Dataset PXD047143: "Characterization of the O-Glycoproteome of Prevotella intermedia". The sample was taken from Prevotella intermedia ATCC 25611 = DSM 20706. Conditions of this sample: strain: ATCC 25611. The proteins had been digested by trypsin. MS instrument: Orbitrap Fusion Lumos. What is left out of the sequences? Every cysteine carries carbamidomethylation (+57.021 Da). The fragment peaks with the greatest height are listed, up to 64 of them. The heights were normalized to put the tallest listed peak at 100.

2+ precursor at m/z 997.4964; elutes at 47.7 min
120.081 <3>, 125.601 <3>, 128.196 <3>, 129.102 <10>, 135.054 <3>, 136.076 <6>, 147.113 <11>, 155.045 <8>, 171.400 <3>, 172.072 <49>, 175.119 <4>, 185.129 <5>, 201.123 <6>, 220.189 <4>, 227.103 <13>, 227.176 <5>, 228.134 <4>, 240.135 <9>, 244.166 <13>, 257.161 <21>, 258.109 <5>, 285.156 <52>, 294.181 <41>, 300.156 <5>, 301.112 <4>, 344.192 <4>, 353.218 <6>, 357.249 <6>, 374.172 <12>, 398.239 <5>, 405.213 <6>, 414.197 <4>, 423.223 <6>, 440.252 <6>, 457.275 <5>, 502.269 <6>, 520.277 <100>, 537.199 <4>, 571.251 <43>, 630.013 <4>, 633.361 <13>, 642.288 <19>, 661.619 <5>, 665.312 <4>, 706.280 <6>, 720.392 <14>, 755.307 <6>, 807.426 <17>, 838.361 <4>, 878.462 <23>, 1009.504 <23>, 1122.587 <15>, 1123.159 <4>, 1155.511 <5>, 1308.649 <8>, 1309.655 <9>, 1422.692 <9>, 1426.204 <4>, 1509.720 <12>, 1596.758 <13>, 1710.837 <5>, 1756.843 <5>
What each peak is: y1 = 147.113; y2 = 294.181; y3 = 423.223; y4 = 520.277; y5 = 633.361; y6 = 720.392; y7 = 807.426; y8 = 878.462; y9 = 1009.504; y10 = 1122.587; y12 = 1308.649; y13 = 1422.692; y14 = 1509.720; y15 = 1596.758; b2 = 172.072; b3 = 285.156; b4 = 398.239; y1-18 = 129.102; y3-18 = 405.213; y4-18 = 502.269; b2-17 = 155.045; a3 = 257.161; internal-LS = 201.123; internal-PE = 227.103; internal-IL = 227.176; internal-NI = 228.134; internal-GEL = 300.156; internal-NGE = 301.112; internal-ELM = 374.172; internal-NGEL = 414.197; imm(F) = 120.081; y12+i = 1309.655
Sequence: GNILSSNGELMASSLPEFK
Chance of being right: 0.99
Mods: none; Elemental formula: C86H140N22O30S; Mass error: -2.2 ppm; Share of listed intensity explained: 72%; Cleavages seen: 16 of 18; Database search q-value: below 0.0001; Order not shown by the fragments: G1-N2, G8-E9